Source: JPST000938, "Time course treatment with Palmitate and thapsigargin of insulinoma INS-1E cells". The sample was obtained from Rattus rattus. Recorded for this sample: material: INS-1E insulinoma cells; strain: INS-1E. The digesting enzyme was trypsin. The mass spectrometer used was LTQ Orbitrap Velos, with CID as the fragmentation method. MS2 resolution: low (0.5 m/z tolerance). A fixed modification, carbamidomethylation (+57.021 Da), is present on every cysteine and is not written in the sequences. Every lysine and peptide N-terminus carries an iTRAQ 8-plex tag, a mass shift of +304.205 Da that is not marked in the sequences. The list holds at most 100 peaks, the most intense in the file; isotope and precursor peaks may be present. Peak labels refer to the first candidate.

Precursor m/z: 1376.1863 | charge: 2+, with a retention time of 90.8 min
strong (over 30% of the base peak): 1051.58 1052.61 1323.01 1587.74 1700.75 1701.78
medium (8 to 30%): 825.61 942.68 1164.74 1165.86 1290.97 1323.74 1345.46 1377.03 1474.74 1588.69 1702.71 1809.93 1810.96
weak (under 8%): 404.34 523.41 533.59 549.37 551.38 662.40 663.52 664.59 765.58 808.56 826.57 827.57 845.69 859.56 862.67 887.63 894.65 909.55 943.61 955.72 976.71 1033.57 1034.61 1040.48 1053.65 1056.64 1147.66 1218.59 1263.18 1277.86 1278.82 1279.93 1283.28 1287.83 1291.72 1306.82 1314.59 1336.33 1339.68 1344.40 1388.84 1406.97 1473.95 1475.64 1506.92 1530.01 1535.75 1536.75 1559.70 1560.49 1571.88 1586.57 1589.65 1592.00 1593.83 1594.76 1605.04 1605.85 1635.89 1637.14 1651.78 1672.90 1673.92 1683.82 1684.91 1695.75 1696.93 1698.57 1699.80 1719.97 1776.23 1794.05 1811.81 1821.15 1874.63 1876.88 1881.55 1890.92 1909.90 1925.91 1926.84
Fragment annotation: 549.37 = y4; 662.40 = y5; 825.61 = y6; 1051.58 = y8; 1164.74 = y9; 1277.86 = y10; 1406.97 = y11; 1809.93 = y14; 404.34 = b1; 551.38 = b2; 664.59 = b3; 827.57 = b4; 942.68 = b5; 1056.64 = b6; 1474.74 = b9; 1587.74 = b10; 1700.75 = b11; 1033.57 = y8-H2O; 1034.61 = y8-NH3; 1147.66 = y9-NH3; 1388.84 = y11-H2O; 1165.86 = y18-H2O++; 1683.82 = b11-NH3; 1909.90 = b13-NH3; 523.41 = a2; 1672.90 = a11; 826.57 = y6 M+1; 943.61 = b5 M+1; 1052.61 = y8 M+1; 1278.82 = y10 M+1; 1475.64 = b9 M+1; 1588.69 = b10 M+1; 1684.91 = b11-NH3 M+1; 1701.78 = b11 M+1; 1810.96 = y14 M+1
Assignment: VFIM[Dioxidation]DNCEELIPEYLNFIR
Conf.: probable
Modified residues: dioxidation on M4
Share of listed intensity explained: 58%
Bond coverage: 13 of 18
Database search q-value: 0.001
Neutral mass: 2750.358 Da
Order not fixed by the main ion series: C7-E8, P12-E13, N16-R19